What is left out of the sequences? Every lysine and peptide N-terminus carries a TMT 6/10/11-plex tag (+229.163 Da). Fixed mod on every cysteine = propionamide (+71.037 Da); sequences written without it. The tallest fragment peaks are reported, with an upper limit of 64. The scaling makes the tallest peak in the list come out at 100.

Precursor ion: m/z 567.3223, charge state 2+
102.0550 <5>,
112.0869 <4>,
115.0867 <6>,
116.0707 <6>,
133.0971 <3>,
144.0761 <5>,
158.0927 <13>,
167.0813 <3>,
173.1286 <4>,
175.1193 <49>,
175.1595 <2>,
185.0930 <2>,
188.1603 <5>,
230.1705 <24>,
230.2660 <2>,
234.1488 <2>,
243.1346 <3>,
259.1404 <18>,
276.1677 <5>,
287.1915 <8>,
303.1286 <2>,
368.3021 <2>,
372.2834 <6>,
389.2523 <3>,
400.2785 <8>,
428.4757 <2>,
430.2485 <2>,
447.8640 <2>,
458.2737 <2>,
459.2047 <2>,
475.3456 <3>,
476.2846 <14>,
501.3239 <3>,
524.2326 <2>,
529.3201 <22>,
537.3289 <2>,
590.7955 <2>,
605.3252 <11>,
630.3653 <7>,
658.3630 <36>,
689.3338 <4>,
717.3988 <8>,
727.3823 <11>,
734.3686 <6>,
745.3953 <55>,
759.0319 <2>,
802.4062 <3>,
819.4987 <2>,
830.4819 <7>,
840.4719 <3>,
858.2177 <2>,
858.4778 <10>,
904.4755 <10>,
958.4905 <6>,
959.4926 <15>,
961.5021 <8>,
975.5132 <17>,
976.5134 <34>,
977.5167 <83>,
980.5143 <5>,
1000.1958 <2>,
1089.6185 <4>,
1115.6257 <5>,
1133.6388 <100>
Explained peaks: y1 +R at 175.1193, y2 +T at 276.1677, y3 +I at 389.2523, y4 +S at 476.2846, y5 +E at 605.3252, y6 +E at 734.3686, b1 +G at 287.1915, b2 +L at 400.2785, b3 +E at 529.3201, b4 +E at 658.3630, b5 +S at 745.3953, b6 +I at 858.4778, y1-NH3 at 158.0927, y2-NH3 at 259.1404, y4-H2O at 458.2737, b5-H2O at 727.3823, b6-H2O at 840.4719, a2 at 372.2834, a3 at 501.3239, a4 at 630.3653, a5 at 717.3988, a6 at 830.4819, precursor at 1133.6388, int(LE) at 243.1346, E immonium at 102.0550, R-NH3 immonium at 112.0869, intact tag at 230.1705
Proposed sequence: GLEESITR (very strong, 99%)
Elemental formula: C45[13C]4H85N12[15N]O17
Precursor error: +0.8 ppm
Explained intensity: 63%
Backbone bonds with an ion: 7 of 7
Protein: Paralemmin-1 (Palm, Q9Z0P4)
Species: Mus musculus
Neutral mass: 1132.630 Da

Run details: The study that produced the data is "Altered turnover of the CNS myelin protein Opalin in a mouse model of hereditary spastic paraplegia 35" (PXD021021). Sample origin: Mus musculus. Sample conditions: material: brain myelin; mixed conditions: wild type and FA2H knockout at 6, 13 and 17 months. The proteins underwent trypsin digestion. Source instrument: LTQ Orbitrap Velos. These are deconvoluted peaks, so an ion of higher charge, the precursor included, can appear at its 1+ m/z.